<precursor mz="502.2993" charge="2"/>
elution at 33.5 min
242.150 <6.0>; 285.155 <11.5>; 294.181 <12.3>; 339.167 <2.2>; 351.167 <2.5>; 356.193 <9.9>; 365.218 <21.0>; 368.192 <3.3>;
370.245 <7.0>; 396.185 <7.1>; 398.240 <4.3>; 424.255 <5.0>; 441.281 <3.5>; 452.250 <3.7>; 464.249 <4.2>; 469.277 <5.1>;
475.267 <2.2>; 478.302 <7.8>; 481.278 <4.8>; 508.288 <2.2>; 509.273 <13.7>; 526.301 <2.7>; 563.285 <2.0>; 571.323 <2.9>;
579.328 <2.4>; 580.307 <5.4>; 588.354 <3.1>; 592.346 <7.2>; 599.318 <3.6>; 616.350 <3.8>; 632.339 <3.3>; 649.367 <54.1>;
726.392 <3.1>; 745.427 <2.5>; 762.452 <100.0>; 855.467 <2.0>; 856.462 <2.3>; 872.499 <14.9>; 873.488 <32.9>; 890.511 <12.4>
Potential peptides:
* LQLGNIAFK (prob. 0.99)
Mods: none
Elemental formula: C47H78N12O12
Monoisotopic mass: 1002.5862 Da
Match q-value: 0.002
Protein: Myosin-9 (Myh9, Q8VDD5)
Location: 347-355
Taxon: Mus musculus
Measured neutral mass: 1002.584 Da
Order not shown by the fragments: F8-K9
Annotation: 762.452 is y7; 649.367 is y6; 873.488 is y8-NH3; 365.218 is y3; 509.273 is b5-NH3; 890.511 is y8; 294.181 is y2; 285.155 is int LGN; 356.193 is int GNIA; 478.302 is y4; 592.346 is y5; 242.150 is b2; 398.240 is int LGNI; 632.339 is y6-NH3; 526.301 is b5; 745.427 is y7-NH3; 508.288 is b5-H2O

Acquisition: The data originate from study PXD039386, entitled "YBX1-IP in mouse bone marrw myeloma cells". Species of origin: Mus musculus. Conditions of this sample: material: bone marrow myeloma cells; treatment: immunoprecipitation with anti-YBX1 antibody; extract: YBX1 immunoprecipitate, in-gel trypsin digest. Protease used: trypsin. Fragment spectra were generated by CID and measured on Q Exactive HF.